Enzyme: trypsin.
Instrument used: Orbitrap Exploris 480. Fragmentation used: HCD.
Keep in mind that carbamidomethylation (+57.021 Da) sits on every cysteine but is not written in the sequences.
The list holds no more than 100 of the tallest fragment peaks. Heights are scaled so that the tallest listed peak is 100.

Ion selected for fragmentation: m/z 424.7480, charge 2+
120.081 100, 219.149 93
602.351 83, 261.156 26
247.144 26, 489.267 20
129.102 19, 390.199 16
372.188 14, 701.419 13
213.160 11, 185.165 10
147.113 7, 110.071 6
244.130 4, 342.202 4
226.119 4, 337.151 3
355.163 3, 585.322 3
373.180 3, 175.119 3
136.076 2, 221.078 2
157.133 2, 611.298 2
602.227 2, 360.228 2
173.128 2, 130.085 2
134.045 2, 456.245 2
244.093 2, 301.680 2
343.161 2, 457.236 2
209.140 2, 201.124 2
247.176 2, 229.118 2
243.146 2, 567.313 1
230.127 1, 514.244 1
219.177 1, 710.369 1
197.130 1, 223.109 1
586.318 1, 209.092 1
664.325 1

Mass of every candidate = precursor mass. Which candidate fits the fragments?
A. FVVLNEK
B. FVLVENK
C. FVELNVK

FVLVENK (B).

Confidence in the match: confident
Fragment assignments:
- 147.113: y1
- 261.156: y2
- 390.199: y3
- 489.267: y4
- 602.351: y5
- 301.680: y5++
- 701.419: y6
- 247.144: b2
- 360.228: b3
- 129.102: y1-H2O
- 130.085: y1-NH3
- 243.146: y2-H2O
- 244.130: y2-NH3
- 372.188: y3-H2O
- 585.322: y5-NH3
- 219.149: a2
- 185.165: int(VL-CO)
- 201.124: int(VE-CO)
- 213.160: int(VL)
- 229.118: int(VE)
- 244.093: int(EN)
- 342.202: int(LVE)
- 343.161: int(VEN)
- 456.245: int(LVEN)
- 120.081: imm. F